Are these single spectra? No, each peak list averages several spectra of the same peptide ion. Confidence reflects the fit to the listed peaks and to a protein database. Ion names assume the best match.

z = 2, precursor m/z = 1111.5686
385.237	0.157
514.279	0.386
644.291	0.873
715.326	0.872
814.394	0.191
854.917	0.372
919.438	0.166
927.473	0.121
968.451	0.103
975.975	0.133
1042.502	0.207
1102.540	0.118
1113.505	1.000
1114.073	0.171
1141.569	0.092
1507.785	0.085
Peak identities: 644.291 [y6+] | 715.326 [y7+] | 814.394 [y8+] | 927.473 [y9+] | 1042.502 [y10+] | 1141.569 [y11+] | 854.917 [y17++] | 919.438 [y18++] | 975.975 [y19++] | 385.237 [b4+] | 514.279 [b5+] | 968.451 [b10+] | 1507.785 [b15+] | 1102.540 [parent-H2O++]
Match: ASLIEPDGGQLVDLVAPEEGGR - 90%
Formula: C95H156N26O35

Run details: Species sampled: Zea mays. Fragmentation was carried out by CID.